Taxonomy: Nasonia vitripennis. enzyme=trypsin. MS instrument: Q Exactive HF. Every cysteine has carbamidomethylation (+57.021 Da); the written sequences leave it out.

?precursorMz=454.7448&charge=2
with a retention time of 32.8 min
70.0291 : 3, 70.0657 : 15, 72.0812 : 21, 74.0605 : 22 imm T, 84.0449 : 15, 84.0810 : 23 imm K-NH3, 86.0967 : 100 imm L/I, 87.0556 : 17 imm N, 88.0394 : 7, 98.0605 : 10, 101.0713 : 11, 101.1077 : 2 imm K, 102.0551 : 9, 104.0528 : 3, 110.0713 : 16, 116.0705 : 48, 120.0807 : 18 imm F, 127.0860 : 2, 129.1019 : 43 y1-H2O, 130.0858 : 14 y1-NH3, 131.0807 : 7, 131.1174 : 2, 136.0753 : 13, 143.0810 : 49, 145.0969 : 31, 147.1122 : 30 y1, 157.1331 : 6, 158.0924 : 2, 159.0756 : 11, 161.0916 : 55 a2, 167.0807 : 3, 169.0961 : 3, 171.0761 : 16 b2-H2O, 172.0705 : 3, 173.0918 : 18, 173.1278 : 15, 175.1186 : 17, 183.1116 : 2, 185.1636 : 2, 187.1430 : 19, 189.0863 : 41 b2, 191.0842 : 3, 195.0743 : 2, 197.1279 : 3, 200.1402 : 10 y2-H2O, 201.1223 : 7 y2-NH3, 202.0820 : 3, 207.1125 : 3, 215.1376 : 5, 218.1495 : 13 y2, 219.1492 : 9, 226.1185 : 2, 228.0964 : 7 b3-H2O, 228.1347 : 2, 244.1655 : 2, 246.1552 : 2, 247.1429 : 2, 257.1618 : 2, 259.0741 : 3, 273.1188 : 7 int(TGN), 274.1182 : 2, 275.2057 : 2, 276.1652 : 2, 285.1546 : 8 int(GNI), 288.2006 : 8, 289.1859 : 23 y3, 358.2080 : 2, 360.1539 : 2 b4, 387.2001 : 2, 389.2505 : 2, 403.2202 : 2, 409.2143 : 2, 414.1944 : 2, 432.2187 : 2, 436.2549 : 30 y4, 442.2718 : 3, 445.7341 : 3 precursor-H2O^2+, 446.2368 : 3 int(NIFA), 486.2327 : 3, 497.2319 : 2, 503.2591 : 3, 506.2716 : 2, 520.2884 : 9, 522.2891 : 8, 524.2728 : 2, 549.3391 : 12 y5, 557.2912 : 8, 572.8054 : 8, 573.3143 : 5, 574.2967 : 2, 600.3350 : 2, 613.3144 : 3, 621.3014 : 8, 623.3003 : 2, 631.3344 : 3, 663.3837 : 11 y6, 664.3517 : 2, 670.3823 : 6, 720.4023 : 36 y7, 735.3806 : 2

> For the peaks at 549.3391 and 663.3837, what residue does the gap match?
It works out to 114.0446, which fits asparagine (N) (residue mass 114.0429).

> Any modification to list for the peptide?
None.

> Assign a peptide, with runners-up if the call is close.
STGNIFAAK
ID confidence: 0.99

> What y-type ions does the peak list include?
y1, y2, y3, y4, y5, y6 and y7.

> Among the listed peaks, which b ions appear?
b2 and b4.

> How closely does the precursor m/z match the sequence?
Expected m/z 454.7454; deviation -1.4 ppm.

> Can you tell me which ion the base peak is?
m/z 86.0967 is identified as imm L/I, representing the immonium ion of leucine or isoleucine.